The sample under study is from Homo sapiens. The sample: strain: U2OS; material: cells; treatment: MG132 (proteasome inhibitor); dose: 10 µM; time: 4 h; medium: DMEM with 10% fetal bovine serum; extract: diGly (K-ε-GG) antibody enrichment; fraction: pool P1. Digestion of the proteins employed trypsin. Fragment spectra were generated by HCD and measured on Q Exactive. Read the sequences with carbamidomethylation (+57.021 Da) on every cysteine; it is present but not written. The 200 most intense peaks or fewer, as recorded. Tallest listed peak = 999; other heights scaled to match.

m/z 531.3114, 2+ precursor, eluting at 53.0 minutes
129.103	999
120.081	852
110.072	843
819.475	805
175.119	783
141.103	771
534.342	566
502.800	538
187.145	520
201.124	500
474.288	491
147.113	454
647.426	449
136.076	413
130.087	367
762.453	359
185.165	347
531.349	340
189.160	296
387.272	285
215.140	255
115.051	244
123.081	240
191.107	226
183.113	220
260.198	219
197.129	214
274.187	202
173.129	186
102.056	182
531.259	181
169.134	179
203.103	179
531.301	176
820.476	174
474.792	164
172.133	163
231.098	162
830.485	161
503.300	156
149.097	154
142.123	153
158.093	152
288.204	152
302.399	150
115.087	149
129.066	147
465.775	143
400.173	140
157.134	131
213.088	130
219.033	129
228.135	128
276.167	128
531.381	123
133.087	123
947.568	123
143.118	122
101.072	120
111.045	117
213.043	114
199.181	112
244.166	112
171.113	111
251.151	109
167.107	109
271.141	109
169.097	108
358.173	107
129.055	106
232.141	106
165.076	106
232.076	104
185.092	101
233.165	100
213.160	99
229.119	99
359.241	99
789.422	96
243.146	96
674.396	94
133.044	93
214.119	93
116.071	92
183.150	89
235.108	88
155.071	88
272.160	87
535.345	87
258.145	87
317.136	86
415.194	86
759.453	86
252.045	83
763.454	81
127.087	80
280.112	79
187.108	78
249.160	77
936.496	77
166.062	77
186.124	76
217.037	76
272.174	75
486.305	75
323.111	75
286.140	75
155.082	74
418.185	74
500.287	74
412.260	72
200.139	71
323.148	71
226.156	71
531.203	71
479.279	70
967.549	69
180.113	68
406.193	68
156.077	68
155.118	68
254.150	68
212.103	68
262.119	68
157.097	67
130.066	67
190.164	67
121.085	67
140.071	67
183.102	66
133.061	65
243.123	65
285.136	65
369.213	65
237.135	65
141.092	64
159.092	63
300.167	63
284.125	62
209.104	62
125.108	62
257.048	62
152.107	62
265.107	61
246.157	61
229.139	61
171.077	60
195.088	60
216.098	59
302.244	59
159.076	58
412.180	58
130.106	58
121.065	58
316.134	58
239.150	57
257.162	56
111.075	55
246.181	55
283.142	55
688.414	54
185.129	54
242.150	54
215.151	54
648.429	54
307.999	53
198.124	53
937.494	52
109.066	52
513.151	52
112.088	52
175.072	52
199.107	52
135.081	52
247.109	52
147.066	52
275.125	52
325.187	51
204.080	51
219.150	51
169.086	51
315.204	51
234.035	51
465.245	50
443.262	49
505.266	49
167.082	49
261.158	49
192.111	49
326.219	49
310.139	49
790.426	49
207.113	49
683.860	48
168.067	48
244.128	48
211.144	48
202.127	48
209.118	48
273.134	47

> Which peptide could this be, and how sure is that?
1. K(gg)GDIFLVR [confident]

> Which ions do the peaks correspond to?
[(175.12, "y1"), (274.19, "y2"), (387.27, "y3"), (534.34, "y4"), (647.43, "y5"), (762.45, "y6"), (819.48, "y7"), (300.17, "b2"), (415.19, "b3"), (158.09, "y1-17"), (257.16, "y2-17"), (283.14, "b2-17"), (215.15, "a1"), (272.17, "a2"), (286.14, "int. GDI"), (112.09, "imm(R-17)"), (120.08, "imm(F)"), (121.09, "imm(F) isotope"), (535.35, "y4 isotope"), (648.43, "y5 isotope"), (763.45, "y6 isotope"), (820.48, "y7 isotope")]